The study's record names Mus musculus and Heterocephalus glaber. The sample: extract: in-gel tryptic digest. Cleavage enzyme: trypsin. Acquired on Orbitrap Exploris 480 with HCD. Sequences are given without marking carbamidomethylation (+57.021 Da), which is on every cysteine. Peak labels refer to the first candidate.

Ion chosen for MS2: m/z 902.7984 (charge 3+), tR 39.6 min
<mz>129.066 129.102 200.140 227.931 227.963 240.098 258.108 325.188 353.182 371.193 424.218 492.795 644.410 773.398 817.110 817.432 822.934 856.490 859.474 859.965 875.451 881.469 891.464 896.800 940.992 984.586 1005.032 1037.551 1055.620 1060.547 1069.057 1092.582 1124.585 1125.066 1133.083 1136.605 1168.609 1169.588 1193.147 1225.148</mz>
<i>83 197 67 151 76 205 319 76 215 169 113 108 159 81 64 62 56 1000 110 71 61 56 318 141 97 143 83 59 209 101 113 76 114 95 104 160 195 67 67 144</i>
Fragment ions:
mz,ion
856.490,y8+
258.108,b2+
891.464,y16++
353.182,b3-H2O+
1055.620,y10+
240.098,b2-H2O+
1168.609,y21++
371.193,b3+
1136.605,y21-CH4SO++
644.410,y6+
1225.148,y22++
984.586,y9+
896.800,prec-H2O+++
424.218,b4-H2O+
1069.057,y19++
492.795,y9++
1133.083,y20++
1060.547,y19-NH3++
940.992,y17++
1005.032,y18++
773.398,y14++
1193.147,y22-CH4SO++
200.140,int(AK)
822.934,y15++
881.469,prec-CH4SO+++
Assignment: EQLAQQQVHVEM[Oxidation]DVAKPDLTAALR - 99%
Elemental formula: C115H192N34O39S; Calculated mass: 2705.3807 Da; Matched intensity: 76%; Bonds covered: 13 of 23; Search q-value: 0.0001; Protein match: Glial fibrillary acidic protein (Gfap, P03995); Stretches of unproven order: E1-Q2, E11-V14, P17-D18, L19-R24